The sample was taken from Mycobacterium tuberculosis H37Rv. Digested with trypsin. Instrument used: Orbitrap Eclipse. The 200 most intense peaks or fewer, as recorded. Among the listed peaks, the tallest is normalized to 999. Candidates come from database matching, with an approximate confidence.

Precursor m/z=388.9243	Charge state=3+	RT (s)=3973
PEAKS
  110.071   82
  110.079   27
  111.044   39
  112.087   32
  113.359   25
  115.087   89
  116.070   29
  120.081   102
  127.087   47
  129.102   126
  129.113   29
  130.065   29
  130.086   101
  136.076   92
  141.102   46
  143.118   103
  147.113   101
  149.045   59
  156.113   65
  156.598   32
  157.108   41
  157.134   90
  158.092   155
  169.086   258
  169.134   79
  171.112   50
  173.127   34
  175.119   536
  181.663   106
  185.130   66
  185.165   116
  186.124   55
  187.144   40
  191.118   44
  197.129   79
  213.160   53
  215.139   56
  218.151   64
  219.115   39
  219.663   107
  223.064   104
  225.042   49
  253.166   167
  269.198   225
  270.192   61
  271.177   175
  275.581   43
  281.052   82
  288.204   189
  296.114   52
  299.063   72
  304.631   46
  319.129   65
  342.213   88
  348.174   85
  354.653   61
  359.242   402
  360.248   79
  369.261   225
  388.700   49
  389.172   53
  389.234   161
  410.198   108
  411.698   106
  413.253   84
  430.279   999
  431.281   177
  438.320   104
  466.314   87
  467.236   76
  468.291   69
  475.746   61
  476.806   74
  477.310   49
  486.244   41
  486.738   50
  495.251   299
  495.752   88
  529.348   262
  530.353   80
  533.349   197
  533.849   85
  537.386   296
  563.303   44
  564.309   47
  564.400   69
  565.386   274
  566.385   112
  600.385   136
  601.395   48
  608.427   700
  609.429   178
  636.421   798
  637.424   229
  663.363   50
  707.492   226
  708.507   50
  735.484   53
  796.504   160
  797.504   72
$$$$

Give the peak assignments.
- 175.119: y1
- 288.204: y2
- 359.242: y3
- 430.279: y4
- 529.348: y5
- 600.385: y6
- 796.504: y8
- 476.806: y9^2+
- 533.349: y10^2+
- 213.160: b2
- 369.261: b3
- 185.130: b3^2+
- 466.314: b4
- 565.386: b5
- 636.421: b6
- 735.484: b7
- 157.108: y1-H2O
- 158.092: y1-NH3
- 270.192: y2-H2O
- 271.177: y2-NH3
- 342.213: y3-NH3
- 413.253: y4-NH3
- 468.291: y9-NH3^2+
- 185.165: a2
- 438.320: a4
- 537.386: a5
- 608.427: a6
- 707.492: a7
- 143.118: int VA-CO
- 169.134: int PV-CO
- 171.112: int VA
- 197.129: int PV
- 112.087: imm(R-NH3)
- 129.113: imm(R)
- 360.248: y3 iso1
- 431.281: y4 iso1
- 477.310: y9^2+ iso1
- 530.353: y5 iso1
- 533.849: y10^2+ iso1
- 566.385: b5 iso1
- 601.395: y6 iso1
- 609.429: a6 iso1
- 637.424: b6 iso1
- 797.504: y8 iso1

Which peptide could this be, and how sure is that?
VLRPVAVAALR
Estimated confidence: 0.99

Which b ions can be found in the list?
b2, b3, b4, b5, b6 and b7.